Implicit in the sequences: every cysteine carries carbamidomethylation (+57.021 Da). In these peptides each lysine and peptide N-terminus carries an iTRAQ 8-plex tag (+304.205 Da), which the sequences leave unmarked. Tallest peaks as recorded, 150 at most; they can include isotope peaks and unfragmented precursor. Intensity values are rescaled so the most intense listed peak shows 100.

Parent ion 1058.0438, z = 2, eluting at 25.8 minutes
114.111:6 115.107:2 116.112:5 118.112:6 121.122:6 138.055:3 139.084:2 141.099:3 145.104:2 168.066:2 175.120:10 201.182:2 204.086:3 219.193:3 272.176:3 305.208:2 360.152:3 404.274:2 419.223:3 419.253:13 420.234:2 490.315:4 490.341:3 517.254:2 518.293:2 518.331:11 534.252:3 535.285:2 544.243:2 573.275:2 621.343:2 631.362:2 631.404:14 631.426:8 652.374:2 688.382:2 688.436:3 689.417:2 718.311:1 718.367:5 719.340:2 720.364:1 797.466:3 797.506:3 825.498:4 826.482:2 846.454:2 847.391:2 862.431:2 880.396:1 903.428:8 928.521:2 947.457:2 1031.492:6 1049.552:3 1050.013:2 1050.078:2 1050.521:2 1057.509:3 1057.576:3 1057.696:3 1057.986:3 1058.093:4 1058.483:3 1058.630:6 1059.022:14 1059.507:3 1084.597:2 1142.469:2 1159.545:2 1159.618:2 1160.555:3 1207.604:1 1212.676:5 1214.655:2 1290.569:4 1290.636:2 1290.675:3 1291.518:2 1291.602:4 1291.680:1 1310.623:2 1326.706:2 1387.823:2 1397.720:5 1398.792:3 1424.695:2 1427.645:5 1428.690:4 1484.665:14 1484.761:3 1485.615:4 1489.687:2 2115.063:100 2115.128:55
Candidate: NVLGHMQQGGAPSPFDR
Chance of being right: 0.99
Theoretical neutral mass: 2114.0634 Da
Precursor mass error: +4.6 ppm
Share of listed intensity explained: 48%
Bond coverage: 11 of 16
Protein: ATP-dependent 6-phosphofructokinase (PFKP, A0ABI7YTJ9)
Taxon: Felis catus
Measured neutral mass: 2114.073 Da
Residues the ladder does not order: P12-D16
Fragment annotation:
114.111	reporter
115.107	reporter
116.112	reporter
118.112	reporter
121.122	reporter
175.120	y1
360.152	internal PFD
419.253	b1
518.331	b2
544.243	internal PSPFD
631.404	b3
688.436	b4
825.498	b5
903.428	y9
1031.492	y10
1084.597	b7
1159.545	y11
1290.569	y12
1326.706	b10
1397.720	b11
1427.645	y13
1484.665	y14
2115.063	prec

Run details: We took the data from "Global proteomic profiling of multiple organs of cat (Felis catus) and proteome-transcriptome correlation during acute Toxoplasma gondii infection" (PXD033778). Source organism: Felis catus. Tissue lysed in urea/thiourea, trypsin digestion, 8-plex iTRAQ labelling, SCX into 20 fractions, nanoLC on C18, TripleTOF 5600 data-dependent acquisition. The sample: time: 7 days post-infection. The proteins underwent trypsin digestion. The mass spectrometer was TripleTOF 5600.